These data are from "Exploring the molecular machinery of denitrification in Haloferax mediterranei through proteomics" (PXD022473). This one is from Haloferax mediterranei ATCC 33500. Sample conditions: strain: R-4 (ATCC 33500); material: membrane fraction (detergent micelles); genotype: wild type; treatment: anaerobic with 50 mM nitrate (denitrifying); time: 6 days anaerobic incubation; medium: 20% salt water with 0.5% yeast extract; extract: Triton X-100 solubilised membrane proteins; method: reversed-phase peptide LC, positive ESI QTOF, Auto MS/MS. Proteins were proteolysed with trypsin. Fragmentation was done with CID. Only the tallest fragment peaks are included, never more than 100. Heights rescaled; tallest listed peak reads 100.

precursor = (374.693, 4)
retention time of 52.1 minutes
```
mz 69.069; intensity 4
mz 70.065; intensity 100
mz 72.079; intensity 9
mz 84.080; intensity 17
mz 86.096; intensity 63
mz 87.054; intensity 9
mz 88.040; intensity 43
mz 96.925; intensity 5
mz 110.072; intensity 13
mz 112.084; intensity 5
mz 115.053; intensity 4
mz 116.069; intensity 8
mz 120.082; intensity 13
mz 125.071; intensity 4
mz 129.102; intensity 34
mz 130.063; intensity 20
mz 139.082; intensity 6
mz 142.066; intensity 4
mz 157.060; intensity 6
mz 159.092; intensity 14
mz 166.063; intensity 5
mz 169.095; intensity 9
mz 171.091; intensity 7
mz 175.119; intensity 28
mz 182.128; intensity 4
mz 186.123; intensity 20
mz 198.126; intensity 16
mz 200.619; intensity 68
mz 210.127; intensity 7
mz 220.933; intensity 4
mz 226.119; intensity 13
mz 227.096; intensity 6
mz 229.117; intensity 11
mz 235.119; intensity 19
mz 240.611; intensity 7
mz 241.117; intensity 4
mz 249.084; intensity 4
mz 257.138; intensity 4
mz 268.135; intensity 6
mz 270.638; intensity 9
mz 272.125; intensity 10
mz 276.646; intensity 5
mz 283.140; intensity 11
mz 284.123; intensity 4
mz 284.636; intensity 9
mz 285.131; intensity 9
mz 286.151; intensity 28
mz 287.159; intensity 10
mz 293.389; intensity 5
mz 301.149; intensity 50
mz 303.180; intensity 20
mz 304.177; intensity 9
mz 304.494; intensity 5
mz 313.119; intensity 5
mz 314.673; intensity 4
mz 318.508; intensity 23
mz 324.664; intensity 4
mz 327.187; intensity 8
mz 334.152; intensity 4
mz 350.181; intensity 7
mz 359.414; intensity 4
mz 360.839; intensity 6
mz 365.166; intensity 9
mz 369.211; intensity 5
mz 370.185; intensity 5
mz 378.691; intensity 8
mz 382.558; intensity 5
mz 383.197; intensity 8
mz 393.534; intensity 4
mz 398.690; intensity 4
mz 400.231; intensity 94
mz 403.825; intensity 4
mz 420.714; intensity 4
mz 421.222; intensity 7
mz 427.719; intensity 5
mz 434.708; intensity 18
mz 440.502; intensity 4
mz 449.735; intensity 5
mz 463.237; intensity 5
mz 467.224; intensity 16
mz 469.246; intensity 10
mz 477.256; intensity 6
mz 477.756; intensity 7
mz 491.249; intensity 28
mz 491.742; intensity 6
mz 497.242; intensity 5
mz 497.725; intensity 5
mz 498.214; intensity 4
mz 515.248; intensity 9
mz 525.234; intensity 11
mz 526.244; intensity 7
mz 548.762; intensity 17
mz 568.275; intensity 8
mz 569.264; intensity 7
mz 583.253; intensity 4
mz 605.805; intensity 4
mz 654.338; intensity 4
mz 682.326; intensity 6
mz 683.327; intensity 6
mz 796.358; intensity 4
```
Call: GKDPHFWLDPQR [0.98]
Modifications: none
Molecular formula: C69H98N20O18
Explained intensity: 61%
Bonds covered: 9 of 11
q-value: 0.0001
Taxon: Haloferax mediterranei
Identified fragments:
imm(P): 70.07
y3: 400.23
y3(2+): 200.62
imm(L/I): 86.10
b3: 301.15
imm(D): 88.04
y1: 175.12
y2-NH3: 286.15
b8(2+): 491.25
y2: 303.18
b2: 186.12
int PH: 235.12
b7(2+): 434.71
imm(K-NH3): 84.08
b9(2+): 548.76
imm(W): 159.09
int PQ: 226.12
imm(H): 110.07
imm(F): 120.08
int LD: 229.12
b3-H2O: 283.14
b2-NH3: 169.10
y4: 515.25
y3-NH3: 383.20
b5(2+): 268.14
b6: 682.33
y4-H2O: 497.24
precursor-H2O(4+): 370.19
int FW: 334.15
b3-NH3: 284.12
a6: 654.34
y5(2+): 314.67